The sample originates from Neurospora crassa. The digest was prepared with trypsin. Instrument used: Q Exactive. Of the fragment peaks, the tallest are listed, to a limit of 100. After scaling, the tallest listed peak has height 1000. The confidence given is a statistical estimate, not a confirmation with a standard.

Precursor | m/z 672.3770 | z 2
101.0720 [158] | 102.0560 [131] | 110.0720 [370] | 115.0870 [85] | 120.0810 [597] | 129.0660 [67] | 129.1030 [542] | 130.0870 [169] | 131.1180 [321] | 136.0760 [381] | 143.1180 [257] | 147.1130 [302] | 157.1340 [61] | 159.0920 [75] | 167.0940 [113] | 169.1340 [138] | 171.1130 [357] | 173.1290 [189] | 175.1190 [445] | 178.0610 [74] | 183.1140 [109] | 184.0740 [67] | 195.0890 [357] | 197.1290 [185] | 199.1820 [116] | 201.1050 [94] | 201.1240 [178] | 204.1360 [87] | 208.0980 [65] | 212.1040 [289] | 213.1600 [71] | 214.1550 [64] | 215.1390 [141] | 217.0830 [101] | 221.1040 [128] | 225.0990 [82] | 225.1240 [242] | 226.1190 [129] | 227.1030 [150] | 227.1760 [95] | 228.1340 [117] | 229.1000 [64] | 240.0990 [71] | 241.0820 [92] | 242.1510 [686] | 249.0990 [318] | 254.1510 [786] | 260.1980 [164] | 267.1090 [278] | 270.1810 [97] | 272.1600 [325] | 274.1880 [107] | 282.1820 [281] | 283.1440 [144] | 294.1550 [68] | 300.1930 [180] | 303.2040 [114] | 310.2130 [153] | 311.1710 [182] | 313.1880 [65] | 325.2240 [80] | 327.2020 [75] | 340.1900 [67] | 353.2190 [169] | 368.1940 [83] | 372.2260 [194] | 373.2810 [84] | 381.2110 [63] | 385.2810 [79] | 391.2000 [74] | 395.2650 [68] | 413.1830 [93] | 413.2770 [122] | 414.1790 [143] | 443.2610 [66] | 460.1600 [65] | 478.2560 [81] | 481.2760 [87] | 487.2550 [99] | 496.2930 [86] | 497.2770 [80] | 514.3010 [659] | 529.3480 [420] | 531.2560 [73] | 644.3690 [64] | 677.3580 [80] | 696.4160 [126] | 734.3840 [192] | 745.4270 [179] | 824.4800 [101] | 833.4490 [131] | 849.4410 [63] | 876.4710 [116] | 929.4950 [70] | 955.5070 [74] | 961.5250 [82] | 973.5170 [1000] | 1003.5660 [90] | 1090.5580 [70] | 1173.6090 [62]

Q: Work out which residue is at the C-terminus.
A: Arginine, written R.

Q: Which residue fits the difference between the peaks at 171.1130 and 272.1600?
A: The interval measures 101.0470 and matches threonine (T), residue mass 101.0477.

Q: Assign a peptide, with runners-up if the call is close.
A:
1) AVTVPMTDGAILR 0.90

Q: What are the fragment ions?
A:
- 973.5170: y(9)
- 254.1510: b(3)-H2O
- 242.1510: int(GAI)
- 175.1190: y(1)
- 529.3480: y(5)
- 171.1130: b(2)
- 272.1600: b(3)
- 282.1820: int(VTV-H2O)
- 143.1180: a(2)
- 300.1930: int(VTV)
- 745.4270: y(7)
- 353.2190: b(4)-H2O
- 876.4710: y(8)
- 487.2550: y(9)²⁺
- 478.2560: y(9)-H2O²⁺
- 955.5070: y(9)-H2O
- 644.3690: y(6)
- 1173.6090: y(11)

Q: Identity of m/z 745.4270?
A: The identity of the m/z 745.4270 peak is y(7): the last 7 residues (TDGAILR), charge 1+.

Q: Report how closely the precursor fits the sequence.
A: From the calculated m/z, 672.3712, an error of +8.6 ppm follows.

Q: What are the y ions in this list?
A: y1, y5, y6, y7, y8, y9 and y11.

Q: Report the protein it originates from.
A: DDENN domain-containing protein (NCU01659, V5IPI7), residues 535 to 547.